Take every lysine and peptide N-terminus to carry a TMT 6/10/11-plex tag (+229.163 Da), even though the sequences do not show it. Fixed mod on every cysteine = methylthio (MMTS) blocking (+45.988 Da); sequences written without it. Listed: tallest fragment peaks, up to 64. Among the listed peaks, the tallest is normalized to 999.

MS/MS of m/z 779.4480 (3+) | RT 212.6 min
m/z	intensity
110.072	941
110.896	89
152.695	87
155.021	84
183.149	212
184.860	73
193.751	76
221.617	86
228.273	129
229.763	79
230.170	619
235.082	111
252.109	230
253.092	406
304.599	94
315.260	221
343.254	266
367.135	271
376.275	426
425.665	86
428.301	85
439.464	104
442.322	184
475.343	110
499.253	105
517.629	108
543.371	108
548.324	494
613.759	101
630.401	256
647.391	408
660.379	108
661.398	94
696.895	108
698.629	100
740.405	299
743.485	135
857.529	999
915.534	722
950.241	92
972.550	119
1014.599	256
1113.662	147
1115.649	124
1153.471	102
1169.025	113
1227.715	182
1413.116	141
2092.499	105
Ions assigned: y1 at 376.275, y3 at 548.324, y4 at 647.391, y6 at 857.529, y7 at 972.550, b1 at 343.254, b2 at 442.322, b3 at 543.371, b4 at 630.401, b5 at 743.485, b7 at 915.534, b8 at 1014.599, b9 at 1113.662, b10 at 1227.715, b12^2 at 740.405, a1 at 315.260, NH internal at 252.109, HD internal at 253.092, NHD internal at 367.135, imm(H) at 110.072, intact tag at 230.170
Best hit: LVTSIGDVVNHDPIVGDK - firm, 99%
Modified residues: only the fixed ones
Chemical formula: C98[13C]8H176N24[15N]2O32
Precursor error: +2.9 ppm
Matched intensity: 73%
Cleavages seen: 14 of 17
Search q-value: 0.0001
Residues the ladder does not order: G6-D7, P13-I14, G16-D17

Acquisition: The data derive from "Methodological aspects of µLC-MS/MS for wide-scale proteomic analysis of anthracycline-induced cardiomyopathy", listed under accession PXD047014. The sample material stems from Oryctolagus cuniculus. Sample details: strain: New Zealand White; material: left ventricular myocardium; tmt channels: daunorubicin-treated and saline control, 3 animals each. The proteins were cleaved with trypsin. Instrument = Q Exactive; fragmentation = HCD.